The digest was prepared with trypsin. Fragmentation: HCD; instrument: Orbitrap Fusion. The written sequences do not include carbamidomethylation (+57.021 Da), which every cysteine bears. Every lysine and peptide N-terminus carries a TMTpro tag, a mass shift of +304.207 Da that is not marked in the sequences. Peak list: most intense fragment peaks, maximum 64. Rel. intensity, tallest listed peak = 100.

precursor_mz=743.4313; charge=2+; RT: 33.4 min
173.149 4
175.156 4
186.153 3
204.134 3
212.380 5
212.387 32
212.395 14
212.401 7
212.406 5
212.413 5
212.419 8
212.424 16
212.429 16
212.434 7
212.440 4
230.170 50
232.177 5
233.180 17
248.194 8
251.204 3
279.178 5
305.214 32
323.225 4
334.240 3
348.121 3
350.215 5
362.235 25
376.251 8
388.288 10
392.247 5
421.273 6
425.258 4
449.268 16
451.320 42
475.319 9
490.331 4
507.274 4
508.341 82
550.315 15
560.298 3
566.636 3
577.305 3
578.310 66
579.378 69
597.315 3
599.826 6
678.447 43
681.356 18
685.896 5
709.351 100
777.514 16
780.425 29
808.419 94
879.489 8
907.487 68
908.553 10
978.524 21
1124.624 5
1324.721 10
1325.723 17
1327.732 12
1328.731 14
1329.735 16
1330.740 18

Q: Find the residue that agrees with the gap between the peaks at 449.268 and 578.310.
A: The spacing comes out at 129.042. That corresponds to glutamate (E), residue mass 129.043.

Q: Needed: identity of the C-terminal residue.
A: Lysine, K.

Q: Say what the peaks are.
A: 305.214 [intact tag] | 334.240 [a1] | 348.121 [internal SEM] | 362.235 [b1] | 421.273 [a2] | 449.268 [b2] | 451.320 [y1] | 490.331 [y2-H2O] | 508.341 [y2] | 550.315 [a3] | 560.298 [b3-H2O] | 578.310 [b3] | 579.378 [y3] | 678.447 [y4] | 681.356 [a4] | 709.351 [b4] | 777.514 [y5] | 780.425 [a5] | 808.419 [b5] | 879.489 [a6] | 907.487 [b6] | 908.553 [y6] | 978.524 [b7] | 1124.624 [y8]

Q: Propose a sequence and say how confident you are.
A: GSEMVVAGK
How sure: 0.99

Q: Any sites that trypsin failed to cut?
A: It has none.

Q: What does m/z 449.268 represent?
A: Identity of m/z 449.268: b2 - the first 2 residues (GS), charge 1+.

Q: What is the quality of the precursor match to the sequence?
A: The calculated m/z is 743.4332, so the error is -2.5 ppm.